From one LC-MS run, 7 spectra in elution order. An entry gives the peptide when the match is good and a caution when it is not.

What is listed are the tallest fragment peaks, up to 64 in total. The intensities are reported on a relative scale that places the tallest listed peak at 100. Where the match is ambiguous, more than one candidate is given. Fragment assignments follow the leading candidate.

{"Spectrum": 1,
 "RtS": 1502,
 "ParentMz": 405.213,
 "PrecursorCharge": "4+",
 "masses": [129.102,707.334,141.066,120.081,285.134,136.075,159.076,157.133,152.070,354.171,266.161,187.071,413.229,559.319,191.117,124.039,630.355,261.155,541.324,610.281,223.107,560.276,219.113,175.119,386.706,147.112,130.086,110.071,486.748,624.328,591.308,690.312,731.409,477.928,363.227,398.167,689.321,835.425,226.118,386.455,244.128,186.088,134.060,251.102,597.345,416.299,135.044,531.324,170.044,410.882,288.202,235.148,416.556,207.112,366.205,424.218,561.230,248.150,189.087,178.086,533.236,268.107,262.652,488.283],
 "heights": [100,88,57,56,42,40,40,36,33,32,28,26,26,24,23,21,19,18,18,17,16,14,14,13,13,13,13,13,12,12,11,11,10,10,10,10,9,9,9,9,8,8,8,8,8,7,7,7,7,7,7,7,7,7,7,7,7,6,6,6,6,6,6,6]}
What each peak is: y1 +K at 147.112, y3 +NY at 424.218, y5 +GE at 610.281, y6 +P at 707.334, y6(2+) at 354.171, y7 +K at 835.425, y8(2+) +H at 486.748, y9(2+) +F at 560.276, y10(2+) +K at 624.328, y10(3+) at 416.556, y12(3+) +AL at 477.928, b2 +GE at 187.071, y1-H2O at 129.102, y1-NH3 at 130.086, y6-H2O at 689.321, y6-NH3 at 690.312, a2 at 159.076, internal PGEN at 398.167, internal KFH at 413.229, internal KFHK at 541.324, internal PGENY at 561.230, imm. H at 110.071, imm. F at 120.081, imm. Y at 136.075
Sequences that fit:
- GEALKFHKPGENYK	95%

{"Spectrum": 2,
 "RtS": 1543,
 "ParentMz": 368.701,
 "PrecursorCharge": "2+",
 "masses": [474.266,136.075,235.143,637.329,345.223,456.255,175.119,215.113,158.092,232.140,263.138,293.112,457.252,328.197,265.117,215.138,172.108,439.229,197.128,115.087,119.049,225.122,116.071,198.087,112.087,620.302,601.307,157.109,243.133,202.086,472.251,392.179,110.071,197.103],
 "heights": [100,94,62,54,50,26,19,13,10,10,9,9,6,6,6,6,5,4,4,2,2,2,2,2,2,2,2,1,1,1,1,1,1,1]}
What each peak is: y1 +R at 175.119, y2 +G at 232.140, y3 +I at 345.223, y4 +E at 474.266, y5 +Y at 637.329, b2 +VY at 263.138, b3 +E at 392.179, y1-H2O at 157.109, y1-NH3 at 158.092, y2-NH3 at 215.113, y3-NH3 at 328.197, y4-H2O at 456.255, y5-NH3 at 620.302, a2 at 235.143, internal EI-CO at 215.138, internal EI-H2O at 225.122, internal EI at 243.133, internal YE-CO at 265.117, internal YE at 293.112, imm. R-NH3 at 112.087, imm. Y at 136.075
Sequences that fit:
- VYEIGR	99%

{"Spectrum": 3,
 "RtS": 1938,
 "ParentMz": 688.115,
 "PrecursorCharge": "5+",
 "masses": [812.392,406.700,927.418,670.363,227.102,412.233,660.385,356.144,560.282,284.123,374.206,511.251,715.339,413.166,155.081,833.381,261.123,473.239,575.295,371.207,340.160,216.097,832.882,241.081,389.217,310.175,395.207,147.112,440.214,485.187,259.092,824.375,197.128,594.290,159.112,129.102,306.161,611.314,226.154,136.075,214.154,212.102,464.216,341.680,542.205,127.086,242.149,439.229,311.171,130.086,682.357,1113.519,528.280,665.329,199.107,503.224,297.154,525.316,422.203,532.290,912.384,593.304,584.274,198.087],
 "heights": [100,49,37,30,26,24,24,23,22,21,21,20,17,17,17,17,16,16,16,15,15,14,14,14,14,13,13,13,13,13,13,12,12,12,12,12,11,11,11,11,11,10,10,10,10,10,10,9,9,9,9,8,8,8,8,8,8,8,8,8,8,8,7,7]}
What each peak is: y1 +K at 147.112, y2 +Y at 310.175, y3 +Y at 473.239, y5 +NQ at 715.339, y6 +P at 812.392, y6(2+) at 406.700, y7 +D at 927.418, y7(2+) at 464.216, y9 +SV at 1113.519, b2 +QL at 242.149, b5 +SQA at 528.280, y1-H2O at 129.102, y1-NH3 at 130.086, y4-NH3 at 584.274, b3-H2O at 311.171, b4-H2O at 439.229, b4-NH3 at 440.214, b5-NH3 at 511.251, b6-H2O at 611.314, b17-H2O(2+) at 832.882, b17-NH3(2+) at 833.381, a2 at 214.154, internal GP-CO at 127.086, internal GP at 155.081, internal SQ-H2O at 198.087, internal PE-CO at 199.107, internal PN at 212.102, internal SQ at 216.097, internal PE at 227.102, internal EE-H2O at 241.081, internal EE at 259.092, internal GPE at 284.123, internal HTT at 340.160, internal PEE at 356.144, internal GPEE at 413.166, internal PEEE at 485.187, internal PNQY at 503.224, imm. Y at 136.075
Sequences that fit:
- QLSQATAAATNHTTDNGVGPEEESVDPNQYYK as its M+1 isotope	50%
- QLSQATAAATNHTTDN(deam)GVGPEEESVDPNQYYK	35%
- QLSQATAAATN(deam)HTTDNGVGPEEESVDPNQYYK	5%

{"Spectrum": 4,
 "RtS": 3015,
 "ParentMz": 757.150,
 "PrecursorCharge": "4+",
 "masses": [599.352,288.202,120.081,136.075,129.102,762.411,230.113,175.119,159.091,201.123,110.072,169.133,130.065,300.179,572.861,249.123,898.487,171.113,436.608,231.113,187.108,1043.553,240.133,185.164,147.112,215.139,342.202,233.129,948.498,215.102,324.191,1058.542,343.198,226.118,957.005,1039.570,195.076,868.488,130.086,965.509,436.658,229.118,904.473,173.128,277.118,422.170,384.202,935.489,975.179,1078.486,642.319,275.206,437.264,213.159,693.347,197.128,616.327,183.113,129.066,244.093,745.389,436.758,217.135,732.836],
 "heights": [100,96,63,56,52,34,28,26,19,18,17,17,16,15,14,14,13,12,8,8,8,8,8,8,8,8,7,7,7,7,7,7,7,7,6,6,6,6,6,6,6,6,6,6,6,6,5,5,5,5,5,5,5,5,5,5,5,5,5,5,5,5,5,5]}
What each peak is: y1 +R at 175.119, y2 +L at 288.202, y5 +PVD at 599.352, y5(2+) at 300.179, y6 +Y at 762.411, y7 +W at 948.498, y14(2+) at 935.489, y23(3+) at 975.179, b2 +TQ at 230.113, b3 +I at 343.198, b16(2+) at 965.509, y6-NH3 at 745.389, b16-NH3(2+) at 957.005, internal PV-CO at 169.133, internal VD-CO at 187.108, internal PV at 197.128, internal LD-CO at 201.123, internal VD at 215.102, internal LD at 229.118, internal DQ at 244.093, internal EF-CO at 249.123, internal EF at 277.118, imm. F at 120.081, imm. Y at 136.075, imm. W at 159.091
Sequences that fit:
- TQIAKEKLDQLKQEFEFWYPVDLR as its M+1 isotope	90%

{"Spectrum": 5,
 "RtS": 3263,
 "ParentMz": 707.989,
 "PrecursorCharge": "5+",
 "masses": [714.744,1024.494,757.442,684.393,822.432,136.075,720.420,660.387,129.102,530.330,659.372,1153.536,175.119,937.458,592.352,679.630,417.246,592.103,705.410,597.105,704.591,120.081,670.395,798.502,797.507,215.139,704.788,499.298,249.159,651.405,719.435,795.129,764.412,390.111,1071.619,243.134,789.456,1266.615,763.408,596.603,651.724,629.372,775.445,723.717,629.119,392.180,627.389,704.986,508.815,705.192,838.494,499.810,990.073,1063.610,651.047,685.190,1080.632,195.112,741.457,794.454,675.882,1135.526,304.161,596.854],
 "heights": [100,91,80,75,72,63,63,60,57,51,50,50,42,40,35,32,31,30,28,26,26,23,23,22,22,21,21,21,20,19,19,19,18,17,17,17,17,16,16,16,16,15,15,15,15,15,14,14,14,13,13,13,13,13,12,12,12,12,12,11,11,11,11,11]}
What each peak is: y1 +R at 175.119, y2 +E at 304.161, y3 +L at 417.246, y4 +I at 530.330, y5 +E at 659.372, y6 +Y at 822.432, y7 +D at 937.458, y8 +S at 1024.494, y9 +E at 1153.536, y10 +L at 1266.615, y18(3+) at 723.717, b12(2+) at 684.393, b18(2+) at 990.073, b18(3+) at 660.387, b19(2+) +Y at 1071.619, b19(3+) at 714.744, b20(3+) +K at 757.442, b21(3+) +L at 795.129, y9-H2O at 1135.526, b12-NH3(2+) at 675.882, b14-NH3(2+) at 789.456, prec-NH3(5+) at 704.591, internal LE-CO at 215.139, internal LE at 243.134, imm. Y at 136.075, prec-NH3(5+) iso1 at 704.788, prec-NH3(5+) iso2 at 704.986, prec-NH3(5+) iso3 at 705.192
Sequences that fit:
- DVARGRLLILMEARLSALYKLESDYEILER	90%

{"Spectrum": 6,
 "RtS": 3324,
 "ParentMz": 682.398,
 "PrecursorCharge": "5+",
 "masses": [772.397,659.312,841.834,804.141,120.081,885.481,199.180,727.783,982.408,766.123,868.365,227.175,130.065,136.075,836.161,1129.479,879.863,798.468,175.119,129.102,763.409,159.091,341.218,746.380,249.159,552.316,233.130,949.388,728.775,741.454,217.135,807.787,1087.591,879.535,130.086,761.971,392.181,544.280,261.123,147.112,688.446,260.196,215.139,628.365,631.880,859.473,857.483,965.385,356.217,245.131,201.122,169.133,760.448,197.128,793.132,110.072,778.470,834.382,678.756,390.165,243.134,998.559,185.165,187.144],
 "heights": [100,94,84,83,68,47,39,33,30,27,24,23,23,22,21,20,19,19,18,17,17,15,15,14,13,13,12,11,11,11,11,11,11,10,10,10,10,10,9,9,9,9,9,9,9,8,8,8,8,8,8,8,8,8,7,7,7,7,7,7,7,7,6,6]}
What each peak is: y1 +R at 175.119, y4 +TYI at 552.316, y6 +II at 778.470, y11(2+) at 688.446, y12(2+) +F at 761.971, y16(3+) at 678.756, y17(3+) +F at 727.783, y18(3+) +D at 766.123, y19(3+) +N at 804.141, y20(3+) +L at 841.834, y21(3+) +I at 879.535, b4 at 544.280, b5 +D at 659.312, b6 +L at 772.397, b7 +I at 885.481, b8 +L at 998.559, a7 at 857.483, internal IT-CO at 187.144, internal IT-H2O at 197.128, internal LI-CO at 199.180, internal IT at 215.139, internal LI at 227.175, internal ILN at 341.218, internal YLD at 392.181, imm. F at 120.081, imm. Y at 136.075, y21(3+) iso1 at 879.863
Sequences that fit:
- (pyro)-QRYLDLILNDFVRQKFIIRSKIITYIR	99%

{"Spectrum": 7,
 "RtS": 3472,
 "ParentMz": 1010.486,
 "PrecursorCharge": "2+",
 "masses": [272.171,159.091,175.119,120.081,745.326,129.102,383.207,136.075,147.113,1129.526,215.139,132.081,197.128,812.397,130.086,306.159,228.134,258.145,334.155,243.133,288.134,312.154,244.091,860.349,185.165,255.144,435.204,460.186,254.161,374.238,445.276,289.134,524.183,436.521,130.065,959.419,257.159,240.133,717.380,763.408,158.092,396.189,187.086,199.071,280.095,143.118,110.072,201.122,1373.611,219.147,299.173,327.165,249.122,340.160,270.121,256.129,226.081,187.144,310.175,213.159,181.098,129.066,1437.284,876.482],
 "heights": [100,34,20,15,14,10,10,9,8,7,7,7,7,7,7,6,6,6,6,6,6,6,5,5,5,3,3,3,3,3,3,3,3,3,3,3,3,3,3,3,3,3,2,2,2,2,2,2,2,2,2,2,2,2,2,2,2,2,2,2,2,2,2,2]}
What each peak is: y1 +R at 175.119, y2 +P at 272.171, y6 at 745.326, y7 +D at 860.349, y8 +V at 959.419, y10 +GL at 1129.526, b2 +LT at 215.139, y1-NH3 at 158.092, y2-H2O at 254.161, y2-NH3 at 255.144, b2-H2O at 197.128, b3-H2O at 383.207, a2 at 187.144, internal LV-CO at 185.165, internal LV at 213.159, internal NE-H2O at 226.081, internal NE at 244.091, internal TW-H2O at 270.121, internal TW at 288.134, internal WF-CO at 306.159, internal WF at 334.155, internal TWF at 435.204, imm. F at 120.081, imm. W at 159.091
Sequences that fit:
- LTWFVNEGLVDGWDDPR as its M+1 isotope	90%

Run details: The sample was taken from Homo sapiens. The digesting enzyme was trypsin. Fragmentation technique: HCD.